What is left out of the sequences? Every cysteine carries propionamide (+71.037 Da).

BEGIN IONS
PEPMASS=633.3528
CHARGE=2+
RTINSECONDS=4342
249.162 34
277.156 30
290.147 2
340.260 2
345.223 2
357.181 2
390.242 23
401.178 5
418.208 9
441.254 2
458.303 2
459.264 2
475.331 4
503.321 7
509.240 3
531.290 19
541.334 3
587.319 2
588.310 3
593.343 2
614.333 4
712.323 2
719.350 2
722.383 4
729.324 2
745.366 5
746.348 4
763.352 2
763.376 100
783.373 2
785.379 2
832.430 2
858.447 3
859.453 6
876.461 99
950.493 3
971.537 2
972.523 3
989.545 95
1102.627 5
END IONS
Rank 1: YIILMTLQDR
Estimated confidence: 99%
Lower-ranked matches: none
Modified residues: none | Molecular formula: C57H96N14O16S | Calculated monoisotopic mass: 1264.6849 Da | Error: +4.8 ppm | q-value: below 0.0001 | Protein match: NADP-dependent malic enzyme, mitochondrial (ME3, Q16798) | Order not fixed by the main ion series: M5-T6, D9-R10
Explained peaks: 763.376 y6+, 876.461 y7+, 989.545 y8+, 249.162 a2+, 277.156 b2+, 390.242 b3+, 531.290 y4+, 418.208 y3+, 503.321 b4+, 1102.627 y9+, 401.178 y3-NH3+, 745.366 y6-H2O+, 746.348 y6-NH3+, 614.333 y5-H2O+, 475.331 a4+, 858.447 y7-H2O+, 972.523 y8-NH3+, 340.260 internal IIL, 971.537 y8-H2O+, 459.264 internal ILMT, 290.147 y2+

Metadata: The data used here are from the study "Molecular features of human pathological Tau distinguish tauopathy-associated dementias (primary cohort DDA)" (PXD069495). The material is from Homo sapiens. Sample conditions: material: cerebral cortex; clinical group: chronic traumatic encephalopathy; extract: sarkosyl-insoluble fraction. Peptides were produced with trypsin as the protease. The data come from timsTOF Pro.